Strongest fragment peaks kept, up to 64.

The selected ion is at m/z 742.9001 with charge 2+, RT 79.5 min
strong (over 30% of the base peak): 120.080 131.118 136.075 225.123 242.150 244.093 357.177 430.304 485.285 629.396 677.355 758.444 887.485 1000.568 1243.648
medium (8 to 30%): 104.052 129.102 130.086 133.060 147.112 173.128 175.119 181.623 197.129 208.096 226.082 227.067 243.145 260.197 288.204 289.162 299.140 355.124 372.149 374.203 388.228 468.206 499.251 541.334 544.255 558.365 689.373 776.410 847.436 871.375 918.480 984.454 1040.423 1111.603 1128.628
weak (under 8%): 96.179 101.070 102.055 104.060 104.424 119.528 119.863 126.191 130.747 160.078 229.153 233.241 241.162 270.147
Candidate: IQDQLEEAQGLLK, 0.99
Modified residues: none
Cleavages seen: 10 of 12
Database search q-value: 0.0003
Observed mass: 1483.786 Da
Peaks accounted for:
ion	m/z
y1	147.11
y2	260.20
y4	430.30
y5	558.37
y6	629.40
y7	758.44
y8	887.49
y9	1000.57
y10	1128.63
y11	1243.65
b2	242.15
b3	357.18
y1-H2O	129.10
y1-NH3	130.09
y5-NH3	541.33
y10-NH3	1111.60
y12-H2O^2+	677.36
b2-NH3	225.12
b4-NH3	468.21
int. QD	244.09
int. QDQ	372.15
Q immonium	101.07
E immonium	102.06

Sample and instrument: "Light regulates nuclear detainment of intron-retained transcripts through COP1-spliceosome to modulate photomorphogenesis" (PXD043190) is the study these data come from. The specimen is from Arabidopsis thaliana. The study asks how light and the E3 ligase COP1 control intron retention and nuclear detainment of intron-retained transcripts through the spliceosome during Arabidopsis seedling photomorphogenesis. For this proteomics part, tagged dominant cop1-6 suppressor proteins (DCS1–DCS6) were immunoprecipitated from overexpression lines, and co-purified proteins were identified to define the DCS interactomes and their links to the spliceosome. Sample conditions: genotype: DCS2 overexpression (YFP tag); treatment: immunoprecipitation bait DCS2 (YFP tag). Proteins were subjected to digestion with trypsin. Fragment spectra were generated by HCD and measured on Orbitrap Fusion.